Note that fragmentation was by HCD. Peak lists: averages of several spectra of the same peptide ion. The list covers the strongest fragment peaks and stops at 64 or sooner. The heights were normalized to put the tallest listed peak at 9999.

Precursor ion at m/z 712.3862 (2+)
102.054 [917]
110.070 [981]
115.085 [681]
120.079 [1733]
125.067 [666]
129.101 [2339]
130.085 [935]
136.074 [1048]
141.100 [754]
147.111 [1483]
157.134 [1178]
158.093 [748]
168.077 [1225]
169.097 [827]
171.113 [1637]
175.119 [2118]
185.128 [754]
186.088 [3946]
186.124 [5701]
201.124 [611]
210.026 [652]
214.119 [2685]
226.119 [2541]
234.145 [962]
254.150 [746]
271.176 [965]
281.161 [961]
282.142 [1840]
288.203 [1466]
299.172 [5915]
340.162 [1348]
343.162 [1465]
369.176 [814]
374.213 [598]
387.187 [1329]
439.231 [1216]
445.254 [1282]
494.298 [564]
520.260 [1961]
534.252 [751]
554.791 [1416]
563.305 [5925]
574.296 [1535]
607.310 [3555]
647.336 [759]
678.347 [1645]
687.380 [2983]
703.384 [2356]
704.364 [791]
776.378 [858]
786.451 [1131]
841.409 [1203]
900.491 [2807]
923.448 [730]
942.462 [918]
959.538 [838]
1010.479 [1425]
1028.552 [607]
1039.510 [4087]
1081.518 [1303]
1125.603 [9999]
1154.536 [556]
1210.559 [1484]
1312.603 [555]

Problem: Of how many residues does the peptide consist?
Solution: A total of 13 residues.

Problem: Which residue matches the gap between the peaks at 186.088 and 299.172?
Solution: The spacing of 113.084 matches leucine or isoleucine (L/I), whose residue mass is 113.084.

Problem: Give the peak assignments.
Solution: 175.119 = y1; 374.213 = y3; 445.254 = y4; 574.296 = y5; 687.380 = y6; 786.451 = y7; 900.491 = y8; 1028.552 = y9; 1125.603 = y10; 563.305 = y10^2; 186.088 = b2; 299.172 = b3; 554.791 = y10-NH3^2; 168.077 = b2-H2O; 281.161 = b3-H2O; 282.142 = b3-NH3; 158.093 = a2; 271.176 = a3; 703.384 = precursor-H2O^2; 171.113 = internal GI; 186.124 = internal NV-CO; 214.119 = internal NV; 226.119 = internal PQ; 340.162 = internal PQN; 439.231 = internal PQNV; 102.054 = imm(E)

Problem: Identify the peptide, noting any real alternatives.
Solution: QGIPQNVIEAAQR (confident)

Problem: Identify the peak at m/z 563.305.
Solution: The signal at m/z 563.305 is annotated y10^2: the last 10 residues (PQNVIEAAQR), charge 2+.

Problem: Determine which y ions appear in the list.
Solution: y1, y3, y4, y5, y6, y7, y8, y9 and y10.

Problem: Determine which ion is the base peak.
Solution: m/z: 1125.603 | Ion: y10 | Description: the last 10 residues (PQNVIEAAQR), charge 1+

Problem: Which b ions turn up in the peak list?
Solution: b2 and b3.